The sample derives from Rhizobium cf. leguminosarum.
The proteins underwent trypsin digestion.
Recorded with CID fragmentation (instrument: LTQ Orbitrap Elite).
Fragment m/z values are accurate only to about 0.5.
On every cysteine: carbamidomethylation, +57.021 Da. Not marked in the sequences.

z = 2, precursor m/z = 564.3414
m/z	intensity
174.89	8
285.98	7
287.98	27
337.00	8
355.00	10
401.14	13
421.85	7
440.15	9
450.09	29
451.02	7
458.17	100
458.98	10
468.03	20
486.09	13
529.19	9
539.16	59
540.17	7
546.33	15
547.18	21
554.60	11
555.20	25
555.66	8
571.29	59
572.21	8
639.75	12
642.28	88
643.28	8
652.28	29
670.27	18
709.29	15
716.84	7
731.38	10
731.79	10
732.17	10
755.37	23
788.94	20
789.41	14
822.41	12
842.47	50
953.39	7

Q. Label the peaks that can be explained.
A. 458.17: y4+; 642.28: y6+; 539.16: b6-H2O+; 571.29: y5+; 842.47: y8+; 652.28: b7-H2O+; 287.98: y2+; 555.20: parent-H2O++; 755.37: y7+; 468.03: b5-H2O+; 670.27: b7+; 709.29: b8-H2O+; 401.14: y3+; 486.09: b5+; 822.41: b9-H2O+; 458.98: y4+ M+1; 355.00: b4-H2O+; 529.19: a6+; 440.15: y4-H2O+; 643.28: y6+ M+1; 572.21: y5+ M+1; 174.89: y1+; 421.85: y8++; 953.39: b10+; 285.98: b3+

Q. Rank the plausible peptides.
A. EGVSLALGIIR [firm, 99%]

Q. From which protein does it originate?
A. Alpha-hydroxy-acid oxidizing enzyme (lldD, A0A154IS94, Rhizobium leguminosarum), residues 343 to 353 (other genes whose proteins hold it: 14).